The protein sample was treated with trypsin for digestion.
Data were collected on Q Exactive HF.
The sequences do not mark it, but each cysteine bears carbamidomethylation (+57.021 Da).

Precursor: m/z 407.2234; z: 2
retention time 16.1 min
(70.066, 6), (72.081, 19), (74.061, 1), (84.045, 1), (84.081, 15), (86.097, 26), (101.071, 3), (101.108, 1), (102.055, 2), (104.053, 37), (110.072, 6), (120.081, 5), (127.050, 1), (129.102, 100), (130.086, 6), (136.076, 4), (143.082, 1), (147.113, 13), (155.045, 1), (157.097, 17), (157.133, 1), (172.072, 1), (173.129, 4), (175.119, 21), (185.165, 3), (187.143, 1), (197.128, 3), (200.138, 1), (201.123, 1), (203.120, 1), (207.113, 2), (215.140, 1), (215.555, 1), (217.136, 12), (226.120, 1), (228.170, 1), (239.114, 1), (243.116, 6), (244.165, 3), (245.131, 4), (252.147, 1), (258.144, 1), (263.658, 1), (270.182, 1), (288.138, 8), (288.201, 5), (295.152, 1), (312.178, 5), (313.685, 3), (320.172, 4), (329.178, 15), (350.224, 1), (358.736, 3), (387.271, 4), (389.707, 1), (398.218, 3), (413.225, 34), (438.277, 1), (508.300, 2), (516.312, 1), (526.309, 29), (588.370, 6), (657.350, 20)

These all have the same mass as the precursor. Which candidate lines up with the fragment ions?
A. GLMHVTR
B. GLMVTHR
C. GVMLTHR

C: GVMLTHR. Matched b and y ions stand at 2 for A, 4 for B and 9 for C.

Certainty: 99%
Identified fragments:
mz,ion
129.10,a2
104.05,immonium M
413.23,y3
526.31,y4
86.10,immonium L/I
175.12,y1
657.35,y5
72.08,immonium V
157.10,b2
329.18,y5++
217.14,internal ML-CO
288.14,b3
110.07,immonium H
312.18,y2
245.13,internal ML
398.22,precursor-H2O++
197.13,internal LT-H2O
508.30,y4-H2O
74.06,immonium T
263.66,y4++
295.15,y2-NH3
215.14,internal LT
187.14,internal LT-CO
239.11,internal TH